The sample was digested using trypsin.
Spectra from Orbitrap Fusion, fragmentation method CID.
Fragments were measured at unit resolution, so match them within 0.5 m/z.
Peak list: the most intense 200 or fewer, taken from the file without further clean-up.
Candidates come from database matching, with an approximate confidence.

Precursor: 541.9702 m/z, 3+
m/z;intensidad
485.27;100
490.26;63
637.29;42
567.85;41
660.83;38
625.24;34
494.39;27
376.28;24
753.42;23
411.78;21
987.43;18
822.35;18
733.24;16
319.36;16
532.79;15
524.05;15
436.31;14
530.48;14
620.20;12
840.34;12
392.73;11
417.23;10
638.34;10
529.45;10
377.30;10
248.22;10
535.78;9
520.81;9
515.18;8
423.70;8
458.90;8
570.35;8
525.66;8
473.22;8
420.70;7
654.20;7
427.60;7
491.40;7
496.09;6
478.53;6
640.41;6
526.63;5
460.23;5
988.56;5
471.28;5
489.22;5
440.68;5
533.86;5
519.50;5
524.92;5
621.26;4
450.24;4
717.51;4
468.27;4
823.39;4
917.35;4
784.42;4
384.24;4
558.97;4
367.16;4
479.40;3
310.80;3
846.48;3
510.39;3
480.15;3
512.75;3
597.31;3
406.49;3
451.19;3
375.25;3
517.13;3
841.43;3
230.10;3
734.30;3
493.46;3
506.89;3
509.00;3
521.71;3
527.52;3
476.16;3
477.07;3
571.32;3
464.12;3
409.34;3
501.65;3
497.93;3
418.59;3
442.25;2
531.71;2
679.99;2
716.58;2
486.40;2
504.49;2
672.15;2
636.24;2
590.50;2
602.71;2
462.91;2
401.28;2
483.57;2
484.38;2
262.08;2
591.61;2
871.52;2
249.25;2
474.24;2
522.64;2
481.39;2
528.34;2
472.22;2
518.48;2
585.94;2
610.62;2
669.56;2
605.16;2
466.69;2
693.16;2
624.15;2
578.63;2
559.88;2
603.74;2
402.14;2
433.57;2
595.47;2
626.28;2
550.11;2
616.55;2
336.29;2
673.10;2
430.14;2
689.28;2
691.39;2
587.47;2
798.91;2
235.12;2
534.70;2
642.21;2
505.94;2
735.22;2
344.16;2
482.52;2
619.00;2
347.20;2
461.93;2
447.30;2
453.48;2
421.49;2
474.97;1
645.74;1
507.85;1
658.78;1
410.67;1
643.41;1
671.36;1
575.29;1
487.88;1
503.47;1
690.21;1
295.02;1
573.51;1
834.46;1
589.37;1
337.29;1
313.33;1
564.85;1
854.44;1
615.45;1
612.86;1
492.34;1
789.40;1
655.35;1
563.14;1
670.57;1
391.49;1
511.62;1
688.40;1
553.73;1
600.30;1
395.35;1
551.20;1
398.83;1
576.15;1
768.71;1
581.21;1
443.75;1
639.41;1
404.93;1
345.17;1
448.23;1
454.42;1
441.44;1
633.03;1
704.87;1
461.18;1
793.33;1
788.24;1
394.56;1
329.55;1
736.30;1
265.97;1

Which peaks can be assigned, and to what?
* 376.28 = y1 +K[TMT6plex]
* 490.26 = y2 +N
* 637.29 = y3 +F
* 319.36 = y3^2
* 784.42 = y4 +F
* 392.73 = y4^2
* 436.31 = y5^2 +S
* 450.24 = b2 +[TMT6plex]-GY
* 654.20 = b4 +GF
* 753.42 = b5 +V
* 840.34 = b6 +S
* 987.43 = b7 +F
* 494.39 = b7^2
* 567.85 = b8^2 +F
* 625.24 = b9^2 +N
* 620.20 = y3-NH3
* 489.22 = b3-H2O
* 636.24 = b4-H2O
* 822.35 = b6-H2O
* 411.78 = b6-H2O^2
* 485.27 = b7-H2O^2
* 660.83 = y9-H2O^2 or y9-NH3^2
* 491.40 = y2 isotope
* 621.26 = y3-NH3 isotope
* 638.34 = y3 isotope
* 655.35 = b4 isotope
* 823.39 = b6-H2O isotope
* 841.43 = b6 isotope
* 988.56 = b7 isotope

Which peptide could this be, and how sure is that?
[TMT6plex]-GYGFVSFFNK[TMT6plex], very high, 99%